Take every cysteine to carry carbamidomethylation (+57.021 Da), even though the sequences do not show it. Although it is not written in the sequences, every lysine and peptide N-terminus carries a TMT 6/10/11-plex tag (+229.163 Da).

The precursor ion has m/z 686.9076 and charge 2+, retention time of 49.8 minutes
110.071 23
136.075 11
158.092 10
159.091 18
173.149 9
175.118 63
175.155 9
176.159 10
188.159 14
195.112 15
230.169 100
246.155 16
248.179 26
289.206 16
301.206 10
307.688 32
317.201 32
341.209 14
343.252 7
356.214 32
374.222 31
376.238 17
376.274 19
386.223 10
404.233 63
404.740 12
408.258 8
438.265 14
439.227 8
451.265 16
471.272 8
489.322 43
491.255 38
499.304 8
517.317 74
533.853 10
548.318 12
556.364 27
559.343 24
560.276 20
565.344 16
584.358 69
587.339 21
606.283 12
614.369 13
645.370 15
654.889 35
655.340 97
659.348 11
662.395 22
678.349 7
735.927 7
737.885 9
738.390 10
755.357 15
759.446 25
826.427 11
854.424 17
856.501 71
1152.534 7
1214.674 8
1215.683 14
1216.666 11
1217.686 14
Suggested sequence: SSLPPPPPPVR
Est. probability: 99%
PTMs: only the fixed ones
Chemical formula: C61[13C]4H106N15[15N]O16
Calculated mass: 1371.8077 Da
Intensity explained: 43%
Precursor neutral mass: 1371.801 Da
Ion assignments: 230.169 is tag ion; 517.317 is b3+; 856.501 is y8+; 404.233 is b2+; 175.118 is y1+; 489.322 is a3+; 317.201 is b1+; 759.446 is y7+; 662.395 is y6+; 376.238 is a2+; 451.265 is y4-NH3+; 289.206 is a1+; 565.344 is y5+; 645.370 is y6-NH3+; 614.369 is b4+; 548.318 is y5-NH3+; 158.092 is y1-NH3+; 386.223 is b2-H2O+; 499.304 is b3-H2O+

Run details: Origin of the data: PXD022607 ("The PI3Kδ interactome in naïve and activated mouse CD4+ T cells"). This one is from Mus musculus. Sample conditions: material: CD4+ T cell blasts; extract: streptavidin affinity purification; mixed: p110δ-AviTag vs control pull-down, unstimulated vs TCR-stimulated. The peptides result from digestion with trypsin. Mass spectrometer Q Exactive Plus, fragmentation HCD.